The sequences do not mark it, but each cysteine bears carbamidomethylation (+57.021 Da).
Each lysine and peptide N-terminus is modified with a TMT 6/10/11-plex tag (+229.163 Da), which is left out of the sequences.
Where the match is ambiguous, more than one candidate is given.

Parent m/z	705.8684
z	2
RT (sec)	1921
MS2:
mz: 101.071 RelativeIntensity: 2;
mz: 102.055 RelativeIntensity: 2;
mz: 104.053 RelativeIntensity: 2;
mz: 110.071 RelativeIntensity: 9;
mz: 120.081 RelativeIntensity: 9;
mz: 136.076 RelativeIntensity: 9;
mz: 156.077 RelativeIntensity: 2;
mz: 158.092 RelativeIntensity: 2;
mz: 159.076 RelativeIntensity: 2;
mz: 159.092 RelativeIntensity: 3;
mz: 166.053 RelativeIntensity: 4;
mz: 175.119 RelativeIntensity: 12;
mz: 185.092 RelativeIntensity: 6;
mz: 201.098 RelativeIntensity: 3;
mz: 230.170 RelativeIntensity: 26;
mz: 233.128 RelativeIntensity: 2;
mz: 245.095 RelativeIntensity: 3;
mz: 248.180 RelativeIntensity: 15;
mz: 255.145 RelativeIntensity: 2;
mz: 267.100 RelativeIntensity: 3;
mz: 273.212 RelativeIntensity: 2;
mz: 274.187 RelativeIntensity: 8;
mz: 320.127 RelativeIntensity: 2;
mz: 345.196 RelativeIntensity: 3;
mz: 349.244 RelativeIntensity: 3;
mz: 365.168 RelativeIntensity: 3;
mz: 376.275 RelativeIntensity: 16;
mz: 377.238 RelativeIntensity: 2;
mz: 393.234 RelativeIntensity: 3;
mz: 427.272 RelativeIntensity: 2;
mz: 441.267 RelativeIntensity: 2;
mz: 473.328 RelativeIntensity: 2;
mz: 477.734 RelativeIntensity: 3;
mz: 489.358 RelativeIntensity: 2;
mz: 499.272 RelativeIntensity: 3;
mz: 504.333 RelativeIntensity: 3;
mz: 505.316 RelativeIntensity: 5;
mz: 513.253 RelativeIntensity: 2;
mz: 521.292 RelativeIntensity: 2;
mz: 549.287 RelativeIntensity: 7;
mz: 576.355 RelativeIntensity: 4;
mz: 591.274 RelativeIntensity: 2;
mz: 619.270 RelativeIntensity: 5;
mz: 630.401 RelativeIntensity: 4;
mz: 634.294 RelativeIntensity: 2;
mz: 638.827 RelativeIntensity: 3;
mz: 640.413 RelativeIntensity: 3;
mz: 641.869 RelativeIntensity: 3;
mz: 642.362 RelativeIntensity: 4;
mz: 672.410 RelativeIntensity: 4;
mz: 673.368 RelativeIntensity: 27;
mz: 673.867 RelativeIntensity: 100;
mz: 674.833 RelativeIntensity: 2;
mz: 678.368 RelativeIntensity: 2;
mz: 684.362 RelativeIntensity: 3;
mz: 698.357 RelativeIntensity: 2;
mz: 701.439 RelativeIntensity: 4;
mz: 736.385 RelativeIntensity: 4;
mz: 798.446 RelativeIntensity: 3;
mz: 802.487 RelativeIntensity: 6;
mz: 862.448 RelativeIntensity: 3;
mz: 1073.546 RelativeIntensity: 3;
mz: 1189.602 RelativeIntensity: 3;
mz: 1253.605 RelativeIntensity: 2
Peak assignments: immonium Q at 101.071, immonium E at 102.055, immonium M at 104.053, immonium F at 120.081, y1-NH3 at 158.092, y1 at 175.119, intact tag at 230.170, y2 at 274.187, a1 at 349.244, b1 at 377.238, a3 at 521.292, b3 at 549.287, precursor-CH4SO²⁺ at 673.867, y7-CH4SO at 798.446, y7 at 862.448, b8-CH4SO at 1073.546
Top candidate: FGDM[Oxidation]LAQEVR
Estimated probability: 90%
Competing matches: none close
Chemical formula: C58[13C]4H100N15[15N]O19S | Monoisotopic mass: 1409.7176 Da | Cleavages seen: 4 of 9 | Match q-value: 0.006 | From protein: Uncharacterized protein (DQK91_14595, A0A6P1ZHZ6) | Position in protein: 29-38 | Organism: Oceanidesulfovibrio marinus

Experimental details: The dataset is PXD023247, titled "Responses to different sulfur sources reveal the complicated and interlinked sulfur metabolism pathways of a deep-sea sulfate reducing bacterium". The biological source of the sample is Oceanidesulfovibrio marinus. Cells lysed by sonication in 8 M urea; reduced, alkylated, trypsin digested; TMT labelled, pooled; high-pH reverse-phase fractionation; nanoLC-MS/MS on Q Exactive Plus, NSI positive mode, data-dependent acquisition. Recorded for this sample: run type: fraction series; strain: CS1; material: cells. Protein digestion was performed with trypsin. The instrument in this experiment was Q Exactive Plus; ions were fragmented by HCD.